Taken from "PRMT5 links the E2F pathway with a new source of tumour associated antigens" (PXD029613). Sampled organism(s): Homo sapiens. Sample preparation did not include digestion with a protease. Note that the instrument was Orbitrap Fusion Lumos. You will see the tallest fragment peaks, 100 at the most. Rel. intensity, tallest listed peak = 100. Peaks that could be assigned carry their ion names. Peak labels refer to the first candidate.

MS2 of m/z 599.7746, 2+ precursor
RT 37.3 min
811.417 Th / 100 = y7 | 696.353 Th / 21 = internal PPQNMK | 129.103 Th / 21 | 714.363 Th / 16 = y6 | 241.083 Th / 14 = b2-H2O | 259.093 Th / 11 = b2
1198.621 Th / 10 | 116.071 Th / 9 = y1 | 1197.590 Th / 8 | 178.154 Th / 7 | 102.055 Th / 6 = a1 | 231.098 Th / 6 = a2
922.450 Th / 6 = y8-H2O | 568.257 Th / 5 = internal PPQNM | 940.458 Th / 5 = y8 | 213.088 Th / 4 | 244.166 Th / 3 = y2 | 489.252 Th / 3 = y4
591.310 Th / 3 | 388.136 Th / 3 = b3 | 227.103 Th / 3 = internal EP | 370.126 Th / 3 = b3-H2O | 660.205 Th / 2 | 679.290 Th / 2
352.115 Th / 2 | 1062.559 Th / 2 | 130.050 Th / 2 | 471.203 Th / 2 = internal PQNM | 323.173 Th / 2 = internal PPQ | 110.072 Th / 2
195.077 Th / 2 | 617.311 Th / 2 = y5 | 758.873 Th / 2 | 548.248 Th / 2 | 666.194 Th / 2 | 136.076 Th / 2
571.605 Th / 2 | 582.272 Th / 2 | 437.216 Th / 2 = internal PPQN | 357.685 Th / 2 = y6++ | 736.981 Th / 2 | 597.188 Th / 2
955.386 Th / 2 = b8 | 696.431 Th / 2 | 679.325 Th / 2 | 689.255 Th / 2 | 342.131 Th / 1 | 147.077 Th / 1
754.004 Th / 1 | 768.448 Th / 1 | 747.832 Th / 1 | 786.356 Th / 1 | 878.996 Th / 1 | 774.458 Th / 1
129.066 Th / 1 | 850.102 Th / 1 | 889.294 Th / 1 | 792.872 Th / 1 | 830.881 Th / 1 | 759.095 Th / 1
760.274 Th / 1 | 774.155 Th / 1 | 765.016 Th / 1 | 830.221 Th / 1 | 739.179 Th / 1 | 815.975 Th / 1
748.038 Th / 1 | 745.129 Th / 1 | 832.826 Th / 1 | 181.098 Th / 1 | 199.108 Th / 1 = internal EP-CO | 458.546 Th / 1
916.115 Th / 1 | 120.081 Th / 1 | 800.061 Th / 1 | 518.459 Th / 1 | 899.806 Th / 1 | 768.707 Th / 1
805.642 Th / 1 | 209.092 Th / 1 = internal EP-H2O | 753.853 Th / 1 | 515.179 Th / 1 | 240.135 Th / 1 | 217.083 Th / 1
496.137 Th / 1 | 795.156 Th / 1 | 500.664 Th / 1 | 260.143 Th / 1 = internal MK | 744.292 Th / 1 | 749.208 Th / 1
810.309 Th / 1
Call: EEEPPQNMKP (99%)
Modifications: none | Precursor mass error: +0.9 ppm | Share of listed intensity explained: 62% | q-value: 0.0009 | Protein match: Eukaryotic translation initiation factor 2A (EIF2A, Q9BY44) | Location: 463-472 | Protein's organism: Homo sapiens | Precursor neutral mass: 1197.535 Da | Residues the ladder does not order: N7-M8